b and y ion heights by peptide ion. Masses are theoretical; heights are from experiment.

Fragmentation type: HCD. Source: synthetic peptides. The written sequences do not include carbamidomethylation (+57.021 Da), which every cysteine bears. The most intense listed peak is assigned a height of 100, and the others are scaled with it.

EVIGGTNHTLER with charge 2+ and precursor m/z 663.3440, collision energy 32
	175.119:25.0 y1
	229.118:38.0 b2
	304.162:6.0 y2
	417.246:7.0 y3
	464.236:6.0 y8++
	492.746:34.0 y9++
	518.293:12.0 y4
	549.289:55.0 y10++
	655.352:16.0 y5
	769.395:12.0 y6
	870.443:7.0 y7
	927.464:20.0 y8
	984.486:100.0 y9
	1097.570:39.0 y10

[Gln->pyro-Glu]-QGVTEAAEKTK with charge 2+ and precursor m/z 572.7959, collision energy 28
	147.113:17.0 y1
	248.160:26.0 y2
	268.129:12.0 b3
	324.190:1.0 y6++
	369.177:50.0 b4
	376.255:27.0 y3
	388.711:6.0 y7++
	439.235:48.0 y8++
	488.769:7.0 y9++
	498.219:23.0 b5
	505.298:23.0 y4
	517.280:1.0 y10++
	569.257:30.0 b6
	576.335:57.0 y5
	640.294:14.0 b7
	647.372:100.0 y6
	769.336:4.0 b8
	776.415:38.0 y7
	877.463:17.0 y8
	998.479:7.0 b10

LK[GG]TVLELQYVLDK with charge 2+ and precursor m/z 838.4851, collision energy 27
	147.113:5.0 y1
	262.140:16.0 y2
	356.229:50.0 b2
	375.224:21.0 y3
	457.277:22.0 b3
	474.292:7.0 y4
	556.345:19.0 b4
	637.356:6.0 y5
	669.429:13.0 b5
	765.414:11.0 y6
	781.943:27.0 y12++
	798.472:10.0 b6
	878.498:21.0 y7
	911.556:9.0 b7
	1007.541:32.0 y8
	1120.625:48.0 y9
	1202.678:9.0 b9
	1219.693:26.0 y10
	1301.746:15.0 b10
	1320.741:100.0 y11

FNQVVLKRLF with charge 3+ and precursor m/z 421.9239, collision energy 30
	166.086:14.0 y1
	262.119:16.0 b2
	279.170:4.0 y2
	282.187:5.0 y4++
	338.729:19.0 y5++
	388.263:35.0 y6++
	390.177:13.0 b3
	435.271:32.0 y3
	437.797:26.0 y7++
	489.246:7.0 b4
	501.827:24.0 y8++
	558.848:100.0 y9++
	563.366:54.0 y4
	676.450:88.0 y5
	775.519:100.0 y6
	874.587:51.0 y7

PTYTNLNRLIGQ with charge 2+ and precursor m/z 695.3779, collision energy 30
	147.076:100.0 y1
	199.108:30.0 b2
	204.098:68.0 y2
	317.182:14.0 y3
	362.171:10.0 b3
	463.219:10.0 b4
	480.749:11.0 b8++
	537.291:40.0 b9++
	577.262:8.0 b5
	586.367:8.0 y5
	593.833:49.0 b10++
	596.328:8.0 y10++
	700.410:17.0 y6
	813.494:22.0 y7
	927.537:23.0 y8
	1028.585:24.0 y9
	1073.574:52.0 b9
	1186.658:38.0 b10
	1191.648:27.0 y10
	1243.679:36.0 b11

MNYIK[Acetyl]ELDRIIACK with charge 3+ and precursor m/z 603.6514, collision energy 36
	147.113:29.0 y1
	246.091:90.0 b2
	307.143:78.0 y2
	378.181:59.0 y3
	380.729:3.0 y6++
	409.154:22.0 b3
	438.242:3.0 y7++
	491.265:14.0 y4
	494.784:9.0 y8++
	559.305:22.0 y9++
	604.349:4.0 y5
	644.358:100.0 y10++
	700.900:54.0 y11++
	760.450:21.0 y6
	782.432:25.0 y12++
	839.453:14.0 y13++
	875.477:16.0 y7
	988.561:31.0 y8
	1117.603:52.0 y9
	1287.709:47.0 y10
	1400.793:7.0 y11

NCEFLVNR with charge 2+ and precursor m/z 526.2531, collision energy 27
	175.119:6.0 y1
	275.081:54.0 b2
	289.162:26.0 y2
	388.230:42.0 y3
	404.123:26.0 b3
	469.232:22.0 y7++
	501.314:47.0 y4
	551.192:10.0 b4
	648.383:86.0 y5
	664.276:4.0 b5
	777.425:100.0 y6
	937.456:5.0 y7

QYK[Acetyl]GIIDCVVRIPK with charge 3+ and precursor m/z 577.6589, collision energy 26
	147.113:2.0 y1
	244.166:15.0 y2
	292.129:6.0 b2
	436.263:10.0 y7++
	462.235:2.0 b3
	493.776:12.0 y8++
	513.351:5.0 y4
	550.318:34.0 y9++
	606.860:11.0 y10++
	612.419:13.0 y5
	635.371:100.0 y11++
	711.488:5.0 y6
	720.424:27.0 y12++
	744.406:2.0 b12++
	792.932:2.0 b13++
	801.955:5.0 y13++
	871.518:5.0 y7
	986.545:9.0 y8

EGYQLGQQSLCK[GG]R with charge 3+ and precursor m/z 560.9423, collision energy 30
	175.119:17.0 y1
	187.071:11.0 b2
	289.147:4.0 y3++
	345.689:5.0 y4++
	389.205:6.0 y5++
	417.257:15.0 y2
	453.235:10.0 y6++
	478.193:10.0 b4
	517.264:14.0 y7++
	545.775:56.0 y8++
	577.287:88.0 y3
	591.277:8.0 b5
	602.317:50.0 y9++
	648.299:4.0 b6
	666.346:9.0 y10++
	690.372:50.0 y4
	747.878:5.0 y11++
	776.388:5.0 y12++
	777.404:100.0 y5
	905.462:50.0 y6
	1033.521:3.0 y7
	1090.542:12.0 y8
	1203.626:3.0 y9

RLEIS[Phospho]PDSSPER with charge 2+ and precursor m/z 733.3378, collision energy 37
	175.119:47.0 y1
	270.192:6.0 b2
	304.162:2.0 y2
	399.235:35.0 b3
	401.214:12.0 y3
	488.246:6.0 y4
	512.319:9.0 b4
	575.278:100.0 y5
	690.305:3.0 y6
	787.358:50.0 y7
	891.397:4.0 b7

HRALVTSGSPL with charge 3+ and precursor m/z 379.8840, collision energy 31
	132.102:17.0 y1
	229.155:100.0 y2
	239.648:21.0 b4++
	289.182:34.0 b5++
	294.167:8.0 b2
	339.706:26.0 b6++
	365.204:32.0 b3
	383.222:17.0 b7++
	411.733:30.0 b8++
	455.249:10.0 b9++
	478.288:45.0 b4
	577.357:52.0 b5
	678.405:17.0 b6
	822.458:57.0 b8

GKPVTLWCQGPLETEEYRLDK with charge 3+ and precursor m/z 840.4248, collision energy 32
	147.113:40.0 y1
	186.124:81.0 b2
	242.150:11.0 b5++
	262.140:10.0 y2
	375.224:7.0 y3
	382.245:10.0 b4
	527.264:15.0 y8++
	531.325:15.0 y4
	564.287:8.0 b10++
	596.377:11.0 b6
	694.388:43.0 y5
	696.854:22.0 y11++
	725.365:34.0 y12++
	782.456:9.0 b7
	784.401:16.0 b14++
	823.431:48.0 y6
	869.409:49.0 y14++
	952.473:43.0 y7
	962.449:67.0 y15++
	1018.991:28.0 y16++
	1053.521:100.0 y8
	1069.515:75.0 y17++
	1070.545:47.0 b9
	1127.567:22.0 b10
	1167.575:67.0 y19++
	1182.564:60.0 y9
	1295.648:17.0 y10
	1392.701:45.0 y11
	1449.722:69.0 y12
	1577.781:18.0 y13
	1737.811:19.0 y14

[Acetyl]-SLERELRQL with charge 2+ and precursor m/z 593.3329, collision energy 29
	132.102:7.0 y1
	243.134:25.0 b2
	260.160:11.0 y2
	372.177:9.0 b3
	407.748:90.0 y6++
	416.262:23.0 y3
	463.756:100.0 b7++
	527.786:49.0 b8++
	528.278:37.0 b4
	529.346:64.0 y4
	657.320:54.0 b5
	658.388:24.0 y5
	770.404:18.0 b6
	926.505:21.0 b7